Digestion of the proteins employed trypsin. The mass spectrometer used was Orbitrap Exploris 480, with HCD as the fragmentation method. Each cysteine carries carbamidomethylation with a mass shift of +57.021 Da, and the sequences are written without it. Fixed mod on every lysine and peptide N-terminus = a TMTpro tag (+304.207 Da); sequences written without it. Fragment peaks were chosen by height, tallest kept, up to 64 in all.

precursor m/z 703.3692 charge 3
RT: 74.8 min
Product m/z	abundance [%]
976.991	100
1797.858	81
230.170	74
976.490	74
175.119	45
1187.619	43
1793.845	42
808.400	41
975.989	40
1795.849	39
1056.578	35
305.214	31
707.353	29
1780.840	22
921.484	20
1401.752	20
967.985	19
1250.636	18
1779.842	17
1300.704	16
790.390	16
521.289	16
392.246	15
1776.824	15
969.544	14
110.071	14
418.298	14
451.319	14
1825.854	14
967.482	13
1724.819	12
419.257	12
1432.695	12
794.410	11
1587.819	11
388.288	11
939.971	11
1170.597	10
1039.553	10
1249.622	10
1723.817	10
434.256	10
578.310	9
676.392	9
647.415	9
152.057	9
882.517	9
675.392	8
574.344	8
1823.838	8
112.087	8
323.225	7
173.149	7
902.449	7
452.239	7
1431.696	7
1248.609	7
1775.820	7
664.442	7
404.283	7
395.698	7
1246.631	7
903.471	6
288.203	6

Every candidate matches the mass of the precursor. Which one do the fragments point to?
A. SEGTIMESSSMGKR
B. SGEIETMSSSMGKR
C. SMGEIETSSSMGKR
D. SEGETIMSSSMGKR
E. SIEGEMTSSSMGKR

Answer: D (SEGETIMSSSMGKR). How many b and y ions does each candidate match? 11 for A, 10 for B, 7 for C, 16 for D and 7 for E.

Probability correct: 99%
Annotation: y1 (175.119); y3 (664.442); y5 (882.517); y6 (969.544); y7 (1056.578); y8 (1187.619); y9 (1300.704); y10 (1401.752); y12 (1587.819); y12^2 (794.410); b1 (392.246); b2 (521.289); b3 (578.310); b4 (707.353); b5 (808.400); b6 (921.484); y3-17 (647.415); y7-17 (1039.553); y8-17 (1170.597); b5-18 (790.390); b6-18 (903.471); imm. R-17 (112.087); cleaved tag (305.214)